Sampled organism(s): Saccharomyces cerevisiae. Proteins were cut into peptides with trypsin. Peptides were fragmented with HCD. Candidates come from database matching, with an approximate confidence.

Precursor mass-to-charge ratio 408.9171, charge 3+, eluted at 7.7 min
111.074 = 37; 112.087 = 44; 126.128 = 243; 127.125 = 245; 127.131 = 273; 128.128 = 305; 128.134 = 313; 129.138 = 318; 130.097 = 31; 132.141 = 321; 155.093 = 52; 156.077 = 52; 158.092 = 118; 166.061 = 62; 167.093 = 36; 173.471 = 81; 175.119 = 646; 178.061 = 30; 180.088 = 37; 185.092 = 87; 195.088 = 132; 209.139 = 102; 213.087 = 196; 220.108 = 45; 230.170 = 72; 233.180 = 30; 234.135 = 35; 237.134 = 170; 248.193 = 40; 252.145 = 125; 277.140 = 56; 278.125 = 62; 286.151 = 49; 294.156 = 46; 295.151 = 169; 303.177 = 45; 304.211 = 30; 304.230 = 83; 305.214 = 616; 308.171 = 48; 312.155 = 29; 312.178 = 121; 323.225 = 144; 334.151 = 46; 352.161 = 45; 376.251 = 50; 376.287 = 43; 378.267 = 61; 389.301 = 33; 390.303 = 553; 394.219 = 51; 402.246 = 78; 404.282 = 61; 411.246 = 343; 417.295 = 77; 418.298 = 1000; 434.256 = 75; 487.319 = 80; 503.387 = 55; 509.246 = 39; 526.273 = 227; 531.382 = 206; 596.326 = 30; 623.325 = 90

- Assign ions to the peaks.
  175.119 is y1 +R, 312.178 is y2 +H, 411.246 is y3 +V, 526.273 is y4 +D, 623.325 is y5 +P, 418.298 is b1 +[iTRAQ8plex]-L, 531.382 is b2 +L, 158.092 is y1-NH3, 295.151 is y2-NH3, 394.219 is y3-NH3, 509.246 is y4-NH3, 390.303 is a1, 503.387 is a2, 185.092 is int(PD-CO), 209.139 is int(VH-CO), 213.087 is int(PD), 237.134 is int(VH), 312.155 is int(PDV), 352.161 is int(DVH), 112.087 is imm R-NH3, 305.214 is cleaved tag

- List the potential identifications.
  [iTRAQ8plex]-LLAPDVHR
Posterior probability: 0.99
Alternatives: none